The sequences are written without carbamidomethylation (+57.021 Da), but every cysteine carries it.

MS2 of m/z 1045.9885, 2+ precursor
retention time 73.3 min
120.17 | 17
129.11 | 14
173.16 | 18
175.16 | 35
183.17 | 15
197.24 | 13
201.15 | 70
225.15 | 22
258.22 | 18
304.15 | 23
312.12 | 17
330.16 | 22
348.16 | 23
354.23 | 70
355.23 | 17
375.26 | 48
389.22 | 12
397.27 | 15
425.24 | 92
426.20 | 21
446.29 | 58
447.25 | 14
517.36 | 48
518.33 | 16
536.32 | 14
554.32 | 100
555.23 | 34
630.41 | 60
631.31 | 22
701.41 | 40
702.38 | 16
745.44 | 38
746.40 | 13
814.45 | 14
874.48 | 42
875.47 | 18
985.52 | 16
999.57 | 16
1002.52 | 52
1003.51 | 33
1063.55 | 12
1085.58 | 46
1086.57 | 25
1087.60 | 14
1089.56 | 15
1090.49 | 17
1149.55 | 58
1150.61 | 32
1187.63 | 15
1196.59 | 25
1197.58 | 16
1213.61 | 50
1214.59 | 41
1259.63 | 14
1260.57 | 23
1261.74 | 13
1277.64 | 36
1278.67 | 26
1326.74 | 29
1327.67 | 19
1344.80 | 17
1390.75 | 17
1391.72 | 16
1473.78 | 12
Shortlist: {"(-17.03)-QLEAEFLQM(+15.99)QEDLAAAER": "99%"}
Calculated mass: 2089.9626 Da | Matched intensity: 69% | Bond coverage: 16 of 17 | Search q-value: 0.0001 | Protein match: Uncharacterized protein (A0A913XA20) | Position in protein: 1680-1697 | Protein's organism: Exaiptasia diaphana | Precursor neutral mass: 2089.962 Da | Order not fixed by the main ion series: Q1-L2
Matched peaks: immonium F at 120.17, y1 at 175.16, a2 at 197.24, b2 at 225.15, y2 at 304.15, b3 at 354.23, b3 isotope at 355.23, y3 at 375.26, a4 at 397.27, b4 at 425.24, b4 isotope at 426.20, y4 at 446.29, y4 isotope at 447.25, y5 at 517.36, y5 isotope at 518.33, b5-H2O at 536.32, b5 at 554.32, b5 isotope at 555.23, y6 at 630.41, y6 isotope at 631.31, b6 at 701.41, b6 isotope at 702.38, y7 at 745.44, y7 isotope at 746.40, b7 at 814.45, y8 at 874.48, y8 isotope at 875.47, y9-NH3 at 985.52, y9 at 1002.52, y9 isotope at 1003.51, b9 at 1089.56, y10 at 1149.55, y10 isotope at 1150.61, y11-H2O at 1259.63, y11-NH3 at 1260.57, y11-NH3 isotope at 1261.74, y11 at 1277.64, y11 isotope at 1278.67, y12 at 1390.75, y12 isotope at 1391.72

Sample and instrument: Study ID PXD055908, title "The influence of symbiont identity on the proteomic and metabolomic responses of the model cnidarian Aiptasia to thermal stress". Organism of origin: Exaiptasia diaphana. Experimental condition: material: host tissue fraction (symbionts removed). Enzyme: trypsin. The fragmentation method was HCD, and the measurements were made on Orbitrap Fusion Lumos. Low-resolution MS/MS; allow 0.5 m/z on fragment masses.